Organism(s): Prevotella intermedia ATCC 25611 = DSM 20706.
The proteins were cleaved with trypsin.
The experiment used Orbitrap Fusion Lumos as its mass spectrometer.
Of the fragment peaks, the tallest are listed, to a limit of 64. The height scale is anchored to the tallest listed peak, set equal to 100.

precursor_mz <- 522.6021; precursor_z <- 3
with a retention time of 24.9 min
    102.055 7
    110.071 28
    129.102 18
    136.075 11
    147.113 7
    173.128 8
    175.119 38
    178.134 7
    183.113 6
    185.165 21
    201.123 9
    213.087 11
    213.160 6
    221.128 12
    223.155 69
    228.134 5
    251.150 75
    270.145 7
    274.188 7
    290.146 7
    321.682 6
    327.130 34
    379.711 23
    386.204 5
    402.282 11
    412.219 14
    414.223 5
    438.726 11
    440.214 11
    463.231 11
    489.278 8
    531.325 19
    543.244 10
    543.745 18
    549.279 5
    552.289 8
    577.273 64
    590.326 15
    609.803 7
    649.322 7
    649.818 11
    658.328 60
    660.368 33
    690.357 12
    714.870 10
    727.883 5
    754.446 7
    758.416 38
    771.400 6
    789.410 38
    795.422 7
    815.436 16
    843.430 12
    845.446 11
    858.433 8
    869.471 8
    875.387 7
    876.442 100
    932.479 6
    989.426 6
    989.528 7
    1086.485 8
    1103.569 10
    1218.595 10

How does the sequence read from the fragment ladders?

Precursor at m/z 522.6021 and 3+, hence neutral mass 1564.784 Da.

y series | from C-terminus | start H2O + H+ (19.018):
y1 175.119: +156.101 = R
y2 274.188: +99.069 = V
y3 402.282: +128.094 = K
y4 531.325: +129.043 = E
y5 660.368: +129.043 = E
y6 789.410: +129.042 = E
y7 876.442: +87.032 = S
y8 989.528: +113.086 = L/I
y9 1103.569: +114.041 = N
y10 1218.595: +115.026 = D
What remains between the final y ion and the whole peptide (MH+)? 347.20 = a gap of unknown composition

Beginning at a proton (1.007), read the b ions from the N-terminus:
b2 251.150: +250.143 = possibly H + L/I (order not shown)
b4 463.231: +212.081 = possibly D + P (order not shown)
b5 577.273: +114.042 = N
b6 690.357: +113.084 = L/I

The complement of y 1218.595 lies 97.05 from b 251.150: P

What the steps support is [gap 250.143]PDNLSEEEKVR; they leave the rest open. L stands for leucine or isoleucine, which have the same mass.

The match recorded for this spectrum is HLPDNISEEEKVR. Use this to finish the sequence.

Gap 250.143 -> HL (250.143)
Total: 1564.785 Da calculated, 1564.784 Da from the precursor.

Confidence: almost certain
Assigned peaks: y1 175.119; y2 274.188; y3 402.282; y4 531.325; y5 660.368; y6 789.410; y7 876.442; y7^2+ 438.726; y8 989.528; y9 1103.569; y9^2+ 552.289; y10 1218.595; y10^2+ 609.803; y11^2+ 658.328; y12^2+ 714.870; b2 251.150; b4 463.231; b5 577.273; b6 690.357; y5-H2O^2+ 321.682; y6-H2O 771.400; y6-H2O^2+ 386.204; y7-H2O 858.433; y11-H2O^2+ 649.322; y11-NH3^2+ 649.818; a2 223.155; a5 549.279; int(PD) 213.087; int(NI) 228.134; int(PDN) 327.130; int(LPDN) 440.214; immonium E 102.055; immonium H 110.071
Likely co-fragmented peptide: LSSPATLNSR, charge 2, m/z 523.28; its peaks: b2 201.123; y4 489.278; y5 590.326; y7 758.416; y8 845.446; y9 932.479